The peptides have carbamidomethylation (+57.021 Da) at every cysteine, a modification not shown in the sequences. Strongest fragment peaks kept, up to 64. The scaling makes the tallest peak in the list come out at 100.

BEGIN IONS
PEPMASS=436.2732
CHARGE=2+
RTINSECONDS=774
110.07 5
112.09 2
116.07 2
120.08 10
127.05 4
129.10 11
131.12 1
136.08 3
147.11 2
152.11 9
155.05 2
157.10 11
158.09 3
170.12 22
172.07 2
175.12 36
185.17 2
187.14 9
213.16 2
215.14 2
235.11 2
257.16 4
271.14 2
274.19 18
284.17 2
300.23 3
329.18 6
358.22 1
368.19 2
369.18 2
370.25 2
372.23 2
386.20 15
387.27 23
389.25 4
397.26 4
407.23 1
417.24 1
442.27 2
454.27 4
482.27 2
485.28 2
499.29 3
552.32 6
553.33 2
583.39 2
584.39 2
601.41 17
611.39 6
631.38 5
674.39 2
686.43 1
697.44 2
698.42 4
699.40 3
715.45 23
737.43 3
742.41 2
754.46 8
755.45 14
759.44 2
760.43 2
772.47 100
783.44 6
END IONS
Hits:
* VGNK(+86.04)LVR | 90%
Formula: C38H70N12O11 | Monoisotopic mass: 870.5287 Da | Precursor mass error: +3.6 ppm | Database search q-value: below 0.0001 | Source protein: Septin-8 (Septin8, Q8CHH9) | Position in protein: 248-254 | Protein's organism: Mus musculus
Peak identities:
m/z 112.09: imm(R-NH3)
m/z 129.10: a2
m/z 157.10: b2
m/z 158.09: y1-NH3
m/z 172.07: int GN
m/z 175.12: y1
m/z 185.17: int LV-CO
m/z 213.16: int LV
m/z 257.16: y2-NH3
m/z 271.14: b3
m/z 274.19: y2
m/z 329.18: int NK(+86.04)
m/z 370.25: y3-NH3
m/z 386.20: int GNK(+86.04)
m/z 387.27: y3
m/z 442.27: int NK(+86.04)L
m/z 485.28: b4
m/z 499.29: int GNK(+86.04)L
m/z 583.39: y4-H2O
m/z 601.41: y4
m/z 698.42: y5-NH3
m/z 715.45: y5
m/z 755.45: y6-NH3
m/z 772.47: y6

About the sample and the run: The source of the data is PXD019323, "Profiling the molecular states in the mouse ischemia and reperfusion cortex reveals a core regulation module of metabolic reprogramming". This one is from Mus musculus. Proteins were subjected to digestion with trypsin. Fragmentation: HCD; instrument: Q Exactive Plus.